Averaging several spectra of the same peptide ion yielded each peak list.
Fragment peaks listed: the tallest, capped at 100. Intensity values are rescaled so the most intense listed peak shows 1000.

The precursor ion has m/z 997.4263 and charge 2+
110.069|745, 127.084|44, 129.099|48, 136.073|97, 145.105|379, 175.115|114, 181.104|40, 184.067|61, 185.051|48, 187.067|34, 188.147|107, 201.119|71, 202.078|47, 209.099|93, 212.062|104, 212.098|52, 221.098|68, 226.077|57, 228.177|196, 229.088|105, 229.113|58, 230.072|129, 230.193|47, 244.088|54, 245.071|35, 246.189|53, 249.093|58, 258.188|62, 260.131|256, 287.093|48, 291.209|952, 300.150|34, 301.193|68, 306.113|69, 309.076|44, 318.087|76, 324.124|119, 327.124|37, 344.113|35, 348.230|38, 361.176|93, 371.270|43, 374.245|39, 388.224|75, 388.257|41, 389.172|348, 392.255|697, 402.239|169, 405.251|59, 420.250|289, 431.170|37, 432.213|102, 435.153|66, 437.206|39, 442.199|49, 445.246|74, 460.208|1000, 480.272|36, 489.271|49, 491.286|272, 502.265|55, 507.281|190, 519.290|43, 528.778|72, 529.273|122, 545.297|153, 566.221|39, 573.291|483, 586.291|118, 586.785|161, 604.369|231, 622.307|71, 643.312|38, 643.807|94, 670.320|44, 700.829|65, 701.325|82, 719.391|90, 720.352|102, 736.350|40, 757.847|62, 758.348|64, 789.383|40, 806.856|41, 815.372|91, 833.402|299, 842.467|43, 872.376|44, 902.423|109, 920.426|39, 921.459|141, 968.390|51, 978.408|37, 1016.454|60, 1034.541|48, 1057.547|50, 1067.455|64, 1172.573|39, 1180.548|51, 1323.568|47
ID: (+144.10)-DEALFC(+57.02)NS(+79.97)PNDDTK(+144.10)
Conf.: 99%
Also possible: -
Modifications: an iTRAQ 4-plex tag on the N-terminus, carbamidomethylation on C6, phosphorylation on S8 and an iTRAQ 4-plex tag on K14
Share of listed intensity explained: 48%
Stretches of unproven order: C6-S8
Matched peaks: [(145.105, "whole tag"), (202.078, "int(ND-CO)"), (212.098, "int(PN)"), (230.072, "int(ND)"), (260.131, "b1"), (291.209, "y1"), (327.124, "int(PND)"), (361.176, "a2"), (374.245, "y2-H2O"), (389.172, "b2"), (392.255, "y2"), (432.213, "a3"), (442.199, "b3-H2O"), (460.208, "b3"), (489.271, "y3-H2O"), (507.281, "y3"), (545.297, "a4"), (573.291, "b4"), (622.307, "y4"), (720.352, "b5"), (736.350, "y5"), (833.402, "y6"), (902.423, "y7-H3PO4"), (1016.454, "y8-H3PO4"), (1323.568, "y10-H3PO4")]

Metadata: Biological source: Plasmodium falciparum. Acquired with HCD fragmentation.